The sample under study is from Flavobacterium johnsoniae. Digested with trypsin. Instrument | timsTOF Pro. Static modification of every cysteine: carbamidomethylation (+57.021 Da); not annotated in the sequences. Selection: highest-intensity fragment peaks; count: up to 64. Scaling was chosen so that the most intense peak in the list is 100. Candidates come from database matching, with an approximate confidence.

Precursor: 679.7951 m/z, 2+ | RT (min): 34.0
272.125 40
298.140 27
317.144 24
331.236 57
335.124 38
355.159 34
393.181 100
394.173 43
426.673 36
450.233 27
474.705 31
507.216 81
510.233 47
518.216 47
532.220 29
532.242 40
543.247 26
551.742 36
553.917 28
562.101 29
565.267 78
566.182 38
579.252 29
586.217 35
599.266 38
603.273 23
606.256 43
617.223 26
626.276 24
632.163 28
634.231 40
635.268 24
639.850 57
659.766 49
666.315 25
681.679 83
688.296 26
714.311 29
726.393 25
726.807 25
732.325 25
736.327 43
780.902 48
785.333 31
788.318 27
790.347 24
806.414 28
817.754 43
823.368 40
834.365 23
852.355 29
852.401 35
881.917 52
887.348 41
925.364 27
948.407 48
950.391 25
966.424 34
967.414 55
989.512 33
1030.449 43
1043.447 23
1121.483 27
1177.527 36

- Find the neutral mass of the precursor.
  M = (m/z − 1.00728) × 2 = 1357.576 Da.

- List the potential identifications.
  ESVGYSTQNPGGY
Certainty: secure, 99%
Competing matches: nothing close

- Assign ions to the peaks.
  298.140: b3-H2O
355.159: b4-H2O
393.181: y4
507.216: y5
518.216: b5-H2O
635.268: y6
736.327: y7
823.368: y8
834.365: b8-H2O
948.407: b9-H2O
966.424: b9
1043.447: y10
1177.527: b12

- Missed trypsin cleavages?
  No missed sites.

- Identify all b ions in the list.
  b9 and b12.

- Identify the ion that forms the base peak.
  m/z 393.181 represents y4, namely the last 4 residues (PGGY), charge 1+.